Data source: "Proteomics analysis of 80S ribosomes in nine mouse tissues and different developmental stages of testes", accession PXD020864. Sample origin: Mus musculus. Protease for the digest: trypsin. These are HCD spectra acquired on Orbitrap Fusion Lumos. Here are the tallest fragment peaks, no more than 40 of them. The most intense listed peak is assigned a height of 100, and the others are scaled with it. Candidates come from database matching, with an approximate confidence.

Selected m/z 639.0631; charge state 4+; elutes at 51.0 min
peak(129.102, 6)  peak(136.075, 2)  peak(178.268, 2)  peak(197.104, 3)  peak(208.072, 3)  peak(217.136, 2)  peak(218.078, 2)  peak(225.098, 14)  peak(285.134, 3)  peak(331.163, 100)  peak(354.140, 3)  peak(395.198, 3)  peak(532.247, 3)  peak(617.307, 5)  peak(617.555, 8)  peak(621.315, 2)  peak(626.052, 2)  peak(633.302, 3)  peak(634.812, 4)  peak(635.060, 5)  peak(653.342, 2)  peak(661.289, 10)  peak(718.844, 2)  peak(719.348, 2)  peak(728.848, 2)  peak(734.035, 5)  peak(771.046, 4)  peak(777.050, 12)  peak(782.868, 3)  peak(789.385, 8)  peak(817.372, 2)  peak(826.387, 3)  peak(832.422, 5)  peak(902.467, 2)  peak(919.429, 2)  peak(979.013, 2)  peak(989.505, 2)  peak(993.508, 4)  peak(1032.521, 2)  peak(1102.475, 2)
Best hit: SHENEAEALRGEIQSLKEENNR
Confidence: 0.90
Precursor error: +0.7 ppm; Backbone bonds with an ion: 10 of 21
Peaks accounted for:
197.10,a2
225.10,b2
354.14,b3
395.20,y6^2
532.25,y4
617.31,y21^4
617.56,y21^4+i
634.81,prec-NH3^4
635.06,prec-NH3^4+i
661.29,y5
718.84,b13^2
719.35,b13^2+i
734.04,y19^3
777.05,y20^3
782.87,b14^2
789.39,y6
826.39,b15^2
902.47,y7
979.01,y17^2
989.51,y8